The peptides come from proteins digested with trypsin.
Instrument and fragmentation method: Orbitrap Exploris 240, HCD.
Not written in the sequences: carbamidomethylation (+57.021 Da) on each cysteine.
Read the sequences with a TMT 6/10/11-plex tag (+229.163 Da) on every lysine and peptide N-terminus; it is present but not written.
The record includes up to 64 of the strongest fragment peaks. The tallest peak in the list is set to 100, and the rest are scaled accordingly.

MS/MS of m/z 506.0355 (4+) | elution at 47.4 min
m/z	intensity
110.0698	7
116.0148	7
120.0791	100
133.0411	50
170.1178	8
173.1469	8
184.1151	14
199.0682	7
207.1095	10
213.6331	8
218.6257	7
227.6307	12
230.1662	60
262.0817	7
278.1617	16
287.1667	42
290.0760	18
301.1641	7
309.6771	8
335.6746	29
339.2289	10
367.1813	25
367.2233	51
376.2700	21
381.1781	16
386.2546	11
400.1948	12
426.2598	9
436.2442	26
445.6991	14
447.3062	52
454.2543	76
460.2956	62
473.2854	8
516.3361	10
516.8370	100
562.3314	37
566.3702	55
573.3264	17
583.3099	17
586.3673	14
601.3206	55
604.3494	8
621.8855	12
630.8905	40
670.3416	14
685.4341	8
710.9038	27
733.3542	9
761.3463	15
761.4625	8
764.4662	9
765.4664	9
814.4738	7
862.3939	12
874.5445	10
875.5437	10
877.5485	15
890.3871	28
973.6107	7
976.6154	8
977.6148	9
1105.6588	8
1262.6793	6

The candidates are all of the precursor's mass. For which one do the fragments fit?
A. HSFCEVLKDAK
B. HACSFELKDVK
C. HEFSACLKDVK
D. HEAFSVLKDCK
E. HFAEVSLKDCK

A: HSFCEVLKDAK.

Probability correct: 99%
Fragment annotation: 110.0698: immonium H, 120.0791: immonium F, 133.0411: immonium C(cam), 184.1151: b1++, 218.6257: b2-H2O++, 227.6307: b2++, 230.1662: whole tag, 262.0817: CE-CO internal, 290.0760: CE internal, 301.1641: b3++, 339.2289: a1, 367.2233: b1, 376.2700: y1, 381.1781: b4++, 426.2598: a2, 436.2442: b2-H2O, 445.6991: b5++, 447.3062: y2, 454.2543: b2, 460.2956: y4++, 473.2854: KD internal, 516.8370: y5++, 562.3314: y3, 566.3702: y6++, 573.3264: a3, 583.3099: b3-H2O, 586.3673: LKD internal, 601.3206: b3, 621.8855: y7-H2O++, 630.8905: y7++, 685.4341: VLKD internal, 710.9038: y8++, 733.3542: a4, 761.3463: b4, 862.3939: a5, 890.3871: b5